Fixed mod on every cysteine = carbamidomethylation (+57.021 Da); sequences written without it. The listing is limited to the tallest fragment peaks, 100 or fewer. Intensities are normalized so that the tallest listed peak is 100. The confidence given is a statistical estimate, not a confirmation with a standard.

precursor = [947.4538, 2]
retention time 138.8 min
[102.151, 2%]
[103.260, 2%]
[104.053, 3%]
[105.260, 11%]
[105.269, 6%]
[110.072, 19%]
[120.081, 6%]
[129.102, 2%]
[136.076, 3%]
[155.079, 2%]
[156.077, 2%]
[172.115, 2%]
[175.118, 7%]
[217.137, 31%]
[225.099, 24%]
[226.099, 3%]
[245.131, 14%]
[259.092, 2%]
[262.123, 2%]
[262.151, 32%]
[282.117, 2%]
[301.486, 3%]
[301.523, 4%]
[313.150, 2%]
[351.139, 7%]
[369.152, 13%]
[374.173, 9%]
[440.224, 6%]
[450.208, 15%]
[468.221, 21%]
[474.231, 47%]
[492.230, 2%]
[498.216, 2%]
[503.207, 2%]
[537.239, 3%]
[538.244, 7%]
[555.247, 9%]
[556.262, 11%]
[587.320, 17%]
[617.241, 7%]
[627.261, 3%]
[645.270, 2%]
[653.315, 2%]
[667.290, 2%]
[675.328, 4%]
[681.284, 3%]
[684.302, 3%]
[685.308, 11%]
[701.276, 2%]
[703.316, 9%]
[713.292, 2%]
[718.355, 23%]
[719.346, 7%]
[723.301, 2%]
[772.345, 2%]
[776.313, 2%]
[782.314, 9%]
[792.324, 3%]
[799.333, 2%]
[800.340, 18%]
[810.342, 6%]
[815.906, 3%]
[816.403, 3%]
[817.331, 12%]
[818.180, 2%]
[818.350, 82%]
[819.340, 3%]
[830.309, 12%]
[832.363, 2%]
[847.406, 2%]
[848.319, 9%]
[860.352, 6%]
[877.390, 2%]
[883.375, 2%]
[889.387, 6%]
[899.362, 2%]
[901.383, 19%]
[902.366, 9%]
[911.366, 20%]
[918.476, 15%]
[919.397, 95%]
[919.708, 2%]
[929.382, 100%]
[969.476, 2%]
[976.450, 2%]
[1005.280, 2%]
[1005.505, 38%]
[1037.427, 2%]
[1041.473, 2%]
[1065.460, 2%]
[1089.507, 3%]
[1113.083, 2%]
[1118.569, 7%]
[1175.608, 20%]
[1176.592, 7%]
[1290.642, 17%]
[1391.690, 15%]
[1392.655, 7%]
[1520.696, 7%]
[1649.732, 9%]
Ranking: {"MIEETDGLSTVMLPDSR": "99%"}
Mods: none | Formula: C78H132N20O30S2 | Precursor error: +3.7 ppm | Bond coverage: 13 of 16 | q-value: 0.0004 | Protein match: LRR binding FLII interacting protein 1 (LRRFIP1, A0A8V0YDF0) | Position in protein: 475-491 | Species: Gallus gallus | Measured neutral mass: 1892.893 Da | Order taken from the database: M1-I2, T10-V11, P14-D15
Peak labels:
* 104.053 = M immonium
* 175.118 = y1
* 217.137 = a2
* 245.131 = b2
* 262.151 = y2
* 374.173 = b3
* 474.231 = y4
* 587.320 = y5
* 701.276 = b6-H2O
* 718.355 = y6
* 776.313 = b7
* 889.387 = b8
* 918.476 = y8
* 1005.505 = y9
* 1118.569 = y10
* 1175.608 = y11
* 1290.642 = y12
* 1391.690 = y13
* 1520.696 = y14

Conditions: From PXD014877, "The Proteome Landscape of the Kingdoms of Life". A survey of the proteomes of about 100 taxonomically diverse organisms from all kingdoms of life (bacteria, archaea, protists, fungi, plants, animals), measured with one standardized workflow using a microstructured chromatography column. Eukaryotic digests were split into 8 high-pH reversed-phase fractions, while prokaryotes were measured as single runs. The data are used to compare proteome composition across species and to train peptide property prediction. Recorded for this sample: organism: Gallus gallus; fraction: high-pH fraction 7. The digestion used trypsin. The mass spectrometer used was Q Exactive, with HCD as the fragmentation method.